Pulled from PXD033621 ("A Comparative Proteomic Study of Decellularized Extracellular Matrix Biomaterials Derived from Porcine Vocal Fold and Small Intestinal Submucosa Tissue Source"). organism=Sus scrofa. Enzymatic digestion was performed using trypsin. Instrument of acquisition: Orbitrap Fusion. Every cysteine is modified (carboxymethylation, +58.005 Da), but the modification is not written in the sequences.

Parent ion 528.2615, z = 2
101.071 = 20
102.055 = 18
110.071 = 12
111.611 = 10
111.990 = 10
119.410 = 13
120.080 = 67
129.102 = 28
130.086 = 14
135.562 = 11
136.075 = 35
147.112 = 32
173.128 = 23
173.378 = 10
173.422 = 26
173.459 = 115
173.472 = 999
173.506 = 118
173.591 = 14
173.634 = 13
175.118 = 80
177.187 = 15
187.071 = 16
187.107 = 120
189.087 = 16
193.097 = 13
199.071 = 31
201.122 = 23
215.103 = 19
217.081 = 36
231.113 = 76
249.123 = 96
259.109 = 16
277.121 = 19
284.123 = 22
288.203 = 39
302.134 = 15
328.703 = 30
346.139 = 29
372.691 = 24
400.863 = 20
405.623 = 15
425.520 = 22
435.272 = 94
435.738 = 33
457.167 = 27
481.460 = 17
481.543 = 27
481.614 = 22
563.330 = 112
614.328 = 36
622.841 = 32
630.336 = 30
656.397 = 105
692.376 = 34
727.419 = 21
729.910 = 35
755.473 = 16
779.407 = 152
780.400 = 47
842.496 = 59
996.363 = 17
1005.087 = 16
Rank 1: EFSEQFIR (0.99)
Modified residues: none
Calculated monoisotopic mass: 1054.5084 Da
Precursor mass error: +0.1 ppm
Intensity explained: 23%
Bonds covered: 6 of 7
Order not fixed by the main ion series: E1-F2
Peaks accounted for: y_1 at 175.12; y_2 at 288.20; y_3 at 435.27; y_4 at 563.33; y_5 at 692.38; y_6 at 779.41; b_2 at 277.12; b_2-H2O at 259.11; b_3-H2O at 346.14; a_1 at 102.06; a_2 at 249.12; immonium Q at 101.07; immonium F at 120.08